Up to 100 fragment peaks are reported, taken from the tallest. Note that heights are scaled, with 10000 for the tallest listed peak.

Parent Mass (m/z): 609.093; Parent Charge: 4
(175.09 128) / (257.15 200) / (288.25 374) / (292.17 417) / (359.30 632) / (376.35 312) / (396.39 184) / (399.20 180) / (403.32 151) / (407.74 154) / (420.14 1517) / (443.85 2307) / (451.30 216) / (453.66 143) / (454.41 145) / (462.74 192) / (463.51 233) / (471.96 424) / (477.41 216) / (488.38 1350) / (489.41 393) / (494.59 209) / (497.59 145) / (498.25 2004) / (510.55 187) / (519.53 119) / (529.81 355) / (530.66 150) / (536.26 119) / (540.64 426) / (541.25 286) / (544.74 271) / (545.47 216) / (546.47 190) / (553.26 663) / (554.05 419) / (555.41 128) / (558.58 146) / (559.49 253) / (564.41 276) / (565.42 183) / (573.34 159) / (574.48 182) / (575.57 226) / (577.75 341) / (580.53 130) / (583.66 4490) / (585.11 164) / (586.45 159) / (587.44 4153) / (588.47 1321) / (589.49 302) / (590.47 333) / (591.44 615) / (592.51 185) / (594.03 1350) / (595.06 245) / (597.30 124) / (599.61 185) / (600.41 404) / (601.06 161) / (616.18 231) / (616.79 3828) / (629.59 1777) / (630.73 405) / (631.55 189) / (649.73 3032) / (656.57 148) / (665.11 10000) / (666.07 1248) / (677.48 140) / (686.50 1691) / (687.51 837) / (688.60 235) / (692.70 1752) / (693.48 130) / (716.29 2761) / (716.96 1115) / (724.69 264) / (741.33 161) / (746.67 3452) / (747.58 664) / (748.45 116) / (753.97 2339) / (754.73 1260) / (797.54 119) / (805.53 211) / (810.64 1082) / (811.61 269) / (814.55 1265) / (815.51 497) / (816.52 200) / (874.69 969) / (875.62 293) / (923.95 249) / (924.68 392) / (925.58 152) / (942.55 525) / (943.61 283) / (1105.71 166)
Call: [TMT6plex]-K[TMT6plex]EAEAAQAAYQQVVEALR (confidence 99%)
PTMs: a TMT 6/10/11-plex tag on the N-terminus and a TMT 6/10/11-plex tag on K1
Molecular formula: C101[13C]8H179N27[15N]2O33
Bonds covered: 10 of 17
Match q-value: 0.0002
Observed mass: 2432.343 Da
Order taken from the database: K1-Q7, L17-R18
Annotated peaks:
m/z 288.25: y(2)
m/z 359.30: y(3)
m/z 471.96: y(8)(2+)
m/z 488.38: y(4)
m/z 489.41: y(4) isotope
m/z 559.49: a(1)
m/z 587.44: y(5)
m/z 588.47: y(5) isotope
m/z 594.03: b(7)(2+)
m/z 629.59: b(8)(2+)
m/z 665.11: b(9)(2+)
m/z 686.50: y(6)
m/z 687.51: y(6) isotope
m/z 746.67: b(10)(2+)
m/z 810.64: b(11)(2+)
m/z 814.55: y(7)
m/z 815.51: y(7) isotope
m/z 874.69: b(12)(2+)
m/z 942.55: y(8)
m/z 943.61: y(8) isotope

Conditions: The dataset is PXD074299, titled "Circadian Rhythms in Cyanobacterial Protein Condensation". Organism of origin: Synechococcus elongatus PCC 7942 = FACHB-805. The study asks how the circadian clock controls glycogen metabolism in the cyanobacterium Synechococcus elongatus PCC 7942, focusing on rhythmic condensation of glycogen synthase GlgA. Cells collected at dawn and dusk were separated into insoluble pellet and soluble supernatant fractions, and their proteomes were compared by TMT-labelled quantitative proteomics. Conditions of this sample: strain: PCC 7942; time: dawn; extract: soluble supernatant fraction. Enzyme used for proteolysis: trypsin. Data were collected with CID fragmentation on Orbitrap Fusion Lumos. Low-resolution MS/MS; allow 0.5 m/z on fragment masses.